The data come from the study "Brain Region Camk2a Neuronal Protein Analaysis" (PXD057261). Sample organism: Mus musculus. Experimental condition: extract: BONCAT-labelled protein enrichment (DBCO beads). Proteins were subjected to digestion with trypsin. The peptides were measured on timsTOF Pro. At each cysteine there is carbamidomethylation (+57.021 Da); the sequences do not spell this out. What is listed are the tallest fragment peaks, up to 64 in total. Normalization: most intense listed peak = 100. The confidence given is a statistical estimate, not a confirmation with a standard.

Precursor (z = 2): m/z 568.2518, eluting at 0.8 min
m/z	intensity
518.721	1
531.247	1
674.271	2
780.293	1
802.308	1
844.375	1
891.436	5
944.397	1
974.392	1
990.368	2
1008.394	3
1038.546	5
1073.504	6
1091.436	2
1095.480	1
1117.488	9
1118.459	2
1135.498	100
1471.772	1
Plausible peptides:
- EDGSREEGTR 0.60
Precursor neutral mass: 1134.489 Da
Ion assignments:
518.721	1	none
531.247	1	none
674.271	2	b6
780.293	1	none
802.308	1	none
844.375	1	none
891.436	5	y8
944.397	1	none
974.392	1	none
990.368	2	none
1008.394	3	none
1038.546	5	none
1073.504	6	none
1091.436	2	none
1095.480	1	none
1117.488	9	none
1118.459	2	none
1135.498	100	precursor
1471.772	1	none